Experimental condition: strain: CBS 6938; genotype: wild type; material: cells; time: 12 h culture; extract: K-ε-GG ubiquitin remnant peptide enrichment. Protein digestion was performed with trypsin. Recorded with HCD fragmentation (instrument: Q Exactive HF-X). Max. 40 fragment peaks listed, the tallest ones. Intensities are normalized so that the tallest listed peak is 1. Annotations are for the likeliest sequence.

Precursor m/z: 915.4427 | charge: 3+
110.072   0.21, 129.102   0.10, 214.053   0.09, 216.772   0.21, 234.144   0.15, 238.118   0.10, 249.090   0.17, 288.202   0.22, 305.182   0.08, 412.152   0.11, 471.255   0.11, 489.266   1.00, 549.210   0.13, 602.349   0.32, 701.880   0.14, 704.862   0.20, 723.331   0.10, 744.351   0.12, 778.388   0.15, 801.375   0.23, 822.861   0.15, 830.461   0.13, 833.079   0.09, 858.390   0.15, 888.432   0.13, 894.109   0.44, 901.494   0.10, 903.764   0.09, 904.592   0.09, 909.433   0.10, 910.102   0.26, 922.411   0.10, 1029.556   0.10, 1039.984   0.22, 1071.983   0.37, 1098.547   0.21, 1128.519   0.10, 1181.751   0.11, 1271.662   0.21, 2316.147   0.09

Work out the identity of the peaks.
y2 +SK = 234.144, y3 +A = 305.182, y5 +PS = 489.266, y6 +I = 602.349, y8 +LD = 830.461, y9 +A = 901.494, y10 +Q = 1029.556, y13 +GNA = 1271.662, y14^2 +H = 704.862, y22^2 = 1098.547, y23^3 +H = 778.388, b2 +TM[Oxidation] = 249.090, b3 +Y = 412.152, b4 +H = 549.210, b15^2 = 822.861, b16^2 +A = 858.390, b17^2 +Q = 922.411, b20^2 +ALD = 1071.983, b21^2 +I = 1128.519, y1-H2O = 129.102, y5-H2O = 471.255, y23-NH3 = 2316.147, parent-CH4SO^3 = 894.109, parent-H2O^3 = 909.433, imm(H) = 110.072

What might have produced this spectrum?
TM[Oxidation]YHGGPQISFTHGNAQALDIPSASK
Probability: 0.99